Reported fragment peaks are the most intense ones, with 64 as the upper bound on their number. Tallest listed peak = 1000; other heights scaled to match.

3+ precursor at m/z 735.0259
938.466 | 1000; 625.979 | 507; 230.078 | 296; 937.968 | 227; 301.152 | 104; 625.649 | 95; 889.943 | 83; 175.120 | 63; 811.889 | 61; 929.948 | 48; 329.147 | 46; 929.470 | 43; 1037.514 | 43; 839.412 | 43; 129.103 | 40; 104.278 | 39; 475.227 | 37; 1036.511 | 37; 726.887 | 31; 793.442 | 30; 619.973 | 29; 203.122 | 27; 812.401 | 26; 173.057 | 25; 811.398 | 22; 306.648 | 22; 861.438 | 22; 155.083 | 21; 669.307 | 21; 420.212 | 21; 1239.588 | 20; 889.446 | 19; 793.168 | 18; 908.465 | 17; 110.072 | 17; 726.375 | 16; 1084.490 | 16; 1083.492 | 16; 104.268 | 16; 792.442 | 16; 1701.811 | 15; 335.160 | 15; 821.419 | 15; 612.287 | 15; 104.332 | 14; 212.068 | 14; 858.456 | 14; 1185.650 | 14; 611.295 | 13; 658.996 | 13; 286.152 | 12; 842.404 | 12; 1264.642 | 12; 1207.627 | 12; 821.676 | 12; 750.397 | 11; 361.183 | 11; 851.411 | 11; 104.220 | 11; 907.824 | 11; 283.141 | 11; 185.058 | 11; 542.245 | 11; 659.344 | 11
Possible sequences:
1) DGGVPGVGLRPDEDGLGHGGADR (prob. 99%)
Mods: none
Calculated mass: 2202.0414 Da
Intensity explained: 30%
Bond coverage: 12 of 22
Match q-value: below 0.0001
Organism: Acididesulfobacillus acetoxydans
Order taken from the database: D1-G2, G6-V7, G8-D12, E13-D14, G15-L16, A21-D22
Peak labels:
938.466 | 1000 (unknown); 625.979 | 507 (unknown); 230.078 | 296 (b3); 937.968 | 227 (y19++); 301.152 | 104 (a4); 625.649 | 95 (unknown); 889.943 | 83 (unknown); 175.120 | 63 (y1); 811.889 | 61 (unknown); 929.948 | 48 (unknown); 329.147 | 46 (b4); 929.470 | 43 (unknown); 1037.514 | 43 (unknown); 839.412 | 43 (y9); 129.103 | 40 (unknown); 104.278 | 39 (unknown); 475.227 | 37 (y5); 1036.511 | 37 (unknown); 726.887 | 31 (unknown); 793.442 | 30 (unknown); 619.973 | 29 (unknown); 203.122 | 27 (unknown); 812.401 | 26 (unknown); 173.057 | 25 (b2); 811.398 | 22 (y16++); 306.648 | 22 (y6++); 861.438 | 22 (unknown); 155.083 | 21 (unknown); 669.307 | 21 (y7); 420.212 | 21 (y9++); 1239.588 | 20 (unknown); 889.446 | 19 (y18++); 793.168 | 18 (unknown); 908.465 | 17 (unknown); 110.072 | 17 (imm H); 726.375 | 16 (unknown); 1084.490 | 16 (y11 13C); 1083.492 | 16 (y11); 104.268 | 16 (unknown); 792.442 | 16 (unknown); 1701.811 | 15 (unknown); 335.160 | 15 (y7++); 821.419 | 15 (y9-H2O); 612.287 | 15 (y6); 104.332 | 14 (unknown); 212.068 | 14 (b3-H2O); 858.456 | 14 (unknown); 1185.650 | 14 (unknown); 611.295 | 13 (unknown); 658.996 | 13 (unknown); 286.152 | 12 (unknown); 842.404 | 12 (unknown); 1264.642 | 12 (unknown); 1207.627 | 12 (unknown); 821.676 | 12 (unknown); 750.397 | 11 (unknown); 361.183 | 11 (y3); 851.411 | 11 (unknown); 104.220 | 11 (unknown); 907.824 | 11 (unknown); 283.141 | 11 (unknown); 185.058 | 11 (unknown); 542.245 | 11 (y11++); 659.344 | 11 (unknown)

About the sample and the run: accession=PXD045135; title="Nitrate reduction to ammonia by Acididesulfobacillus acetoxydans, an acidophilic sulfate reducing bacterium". The sample was obtained from Acididesulfobacillus acetoxydans. Recorded for this sample: strain: DSM 29876; material: cells; medium: anoxic basal medium with glycerol and yeast extract; time: mid-exponential phase; treatment: nitrate as electron acceptor (20 mM nitrate). Cleaved with trypsin. The instrument in this experiment was Orbitrap Exploris 480; ions were fragmented by HCD.